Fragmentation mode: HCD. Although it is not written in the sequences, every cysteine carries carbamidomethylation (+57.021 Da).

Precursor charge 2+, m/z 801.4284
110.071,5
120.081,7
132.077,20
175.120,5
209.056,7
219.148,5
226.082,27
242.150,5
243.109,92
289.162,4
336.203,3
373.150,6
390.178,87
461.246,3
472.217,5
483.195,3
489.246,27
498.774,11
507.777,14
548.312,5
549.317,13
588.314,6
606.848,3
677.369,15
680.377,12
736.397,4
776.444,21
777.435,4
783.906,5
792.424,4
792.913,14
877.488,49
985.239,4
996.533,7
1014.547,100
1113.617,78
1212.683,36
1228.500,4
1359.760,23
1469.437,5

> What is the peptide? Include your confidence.
NQFVVHTVQFLNR (prob. 0.99)

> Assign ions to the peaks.
m/z 110.071: imm H
m/z 120.081: imm F
m/z 175.120: y1
m/z 226.082: b2-17
m/z 243.109: b2
m/z 289.162: y2
m/z 336.203: VVH internal
m/z 373.150: b3-17
m/z 390.178: b3
m/z 472.217: b4-17
m/z 489.246: b4
m/z 498.774: y8-18^2+
m/z 507.777: y8^2+
m/z 548.312: y9-18^2+
m/z 549.317: y4
m/z 588.314: b5
m/z 606.848: y10^2+
m/z 677.369: y5
m/z 680.377: y11^2+
m/z 776.444: y6
m/z 792.424: prec-18^2+
m/z 792.913: prec-17^2+
m/z 877.488: y7
m/z 996.533: y8-18
m/z 1014.547: y8
m/z 1113.617: y9
m/z 1212.683: y10
m/z 1359.760: y11